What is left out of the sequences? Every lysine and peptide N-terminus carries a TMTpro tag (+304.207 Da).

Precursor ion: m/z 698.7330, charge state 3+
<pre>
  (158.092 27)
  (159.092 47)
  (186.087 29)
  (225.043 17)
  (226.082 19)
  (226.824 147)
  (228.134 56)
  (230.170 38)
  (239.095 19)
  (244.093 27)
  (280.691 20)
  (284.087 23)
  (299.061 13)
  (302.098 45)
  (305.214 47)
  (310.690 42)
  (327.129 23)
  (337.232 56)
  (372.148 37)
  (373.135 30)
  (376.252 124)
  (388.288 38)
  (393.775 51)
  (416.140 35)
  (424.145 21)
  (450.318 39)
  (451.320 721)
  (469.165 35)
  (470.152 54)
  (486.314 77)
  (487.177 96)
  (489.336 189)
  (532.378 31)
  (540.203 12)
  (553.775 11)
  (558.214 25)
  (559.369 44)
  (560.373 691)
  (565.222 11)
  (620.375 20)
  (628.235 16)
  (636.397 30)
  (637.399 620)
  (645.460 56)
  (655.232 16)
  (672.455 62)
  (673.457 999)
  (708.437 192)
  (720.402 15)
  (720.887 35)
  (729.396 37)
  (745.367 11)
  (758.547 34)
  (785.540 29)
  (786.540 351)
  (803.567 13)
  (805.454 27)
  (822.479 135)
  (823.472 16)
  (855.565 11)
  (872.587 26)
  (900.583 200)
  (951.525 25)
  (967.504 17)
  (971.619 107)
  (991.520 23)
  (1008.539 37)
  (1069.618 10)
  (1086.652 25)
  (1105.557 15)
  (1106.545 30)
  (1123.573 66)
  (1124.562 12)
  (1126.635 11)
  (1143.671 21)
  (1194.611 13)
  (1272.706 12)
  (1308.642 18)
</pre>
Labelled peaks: 158.092 [NA-CO internal]; 159.092 [imm(W)]; 186.087 [NA internal]; 226.082 [EN-H2O internal]; 228.134 [LN internal]; 244.093 [EN internal]; 284.087 [N(deam)GE-H2O internal]; 302.098 [N(deam)GE internal]; 305.214 [whole tag]; 310.690 [y2-NH3²⁺]; 373.135 [AN(deam)GE internal]; 376.252 [b1]; 416.140 [N(deam)GEN internal]; 451.320 [y1]; 489.336 [b2]; 532.378 [a3]; 553.775 [y7-NH3²⁺]; 560.373 [b3]; 620.375 [y2-NH3]; 637.399 [y2]; 645.460 [a4]; 673.457 [b4]; 708.437 [y3]; 758.547 [a5]; 786.540 [b5]; 805.454 [y4-NH3]; 822.479 [y4]; 872.587 [a6]; 900.583 [b6]; 951.525 [y5]; 971.619 [b7]; 991.520 [y6-NH3]; 1008.539 [y6]; 1069.618 [b8-NH3]; 1086.652 [b8]; 1105.557 [y7-H2O]; 1106.545 [y7-NH3]; 1123.573 [y7]; 1126.635 [b9-NH3]; 1143.671 [b9]; 1194.611 [y8]; 1272.706 [b10]; 1308.642 [y9]
Best hit: ALALLNAN(deam)GENAWK (prob. 99%)
Mods: deamidation on N8; Formula: C82[13C]14H154N20[15N]4O27; Intensity explained: 82%; Measured neutral mass: 2093.177 Da

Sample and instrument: Proteins were digested with trypsin. Spectrometer: Orbitrap Fusion Lumos.